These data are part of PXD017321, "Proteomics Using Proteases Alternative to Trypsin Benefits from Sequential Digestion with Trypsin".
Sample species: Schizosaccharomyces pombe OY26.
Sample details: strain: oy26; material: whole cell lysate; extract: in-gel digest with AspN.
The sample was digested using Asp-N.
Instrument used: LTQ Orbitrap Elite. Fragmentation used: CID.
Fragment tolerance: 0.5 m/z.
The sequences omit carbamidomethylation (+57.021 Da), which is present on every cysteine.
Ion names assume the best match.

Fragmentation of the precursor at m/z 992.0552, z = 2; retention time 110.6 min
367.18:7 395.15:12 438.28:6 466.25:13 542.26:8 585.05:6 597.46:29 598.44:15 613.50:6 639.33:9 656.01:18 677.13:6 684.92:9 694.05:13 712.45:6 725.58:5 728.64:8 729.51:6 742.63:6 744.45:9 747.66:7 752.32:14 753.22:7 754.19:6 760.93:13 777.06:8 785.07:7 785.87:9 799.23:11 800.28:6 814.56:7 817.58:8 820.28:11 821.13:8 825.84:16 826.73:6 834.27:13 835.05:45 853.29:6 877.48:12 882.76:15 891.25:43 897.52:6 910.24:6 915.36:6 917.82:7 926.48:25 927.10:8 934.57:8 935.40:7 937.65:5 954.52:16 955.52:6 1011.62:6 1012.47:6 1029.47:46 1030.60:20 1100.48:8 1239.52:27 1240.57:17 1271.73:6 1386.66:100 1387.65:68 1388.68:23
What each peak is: y_6 at 597.46; b_6-NH3 at 639.33; y_7 at 744.45; y_17^2+ at 877.48; b_17^2+ at 891.25; b_9-H2O at 897.52; b_9 at 915.36; b_18^2+ at 926.48; y_18^2+ at 934.57; y_9 at 954.52; y_9 iso1 at 955.52; b_10 at 1029.47; b_10 iso1 at 1030.60; b_12 at 1239.52; b_13 at 1386.66; b_13 iso1 at 1387.65
Proposed sequence: DNARKASATNPLFPLAIAL 99%
Modifications: none
Theoretical neutral mass: 1982.0949 Da
Share of listed intensity explained: 48%
Backbone bonds with an ion: 8 of 18
From protein: Pyruvate kinase (pyk1, Q10208)
Protein positions: 72-90
Residues whose order the peaks leave open: A3-T9, P11-L12, P14-I17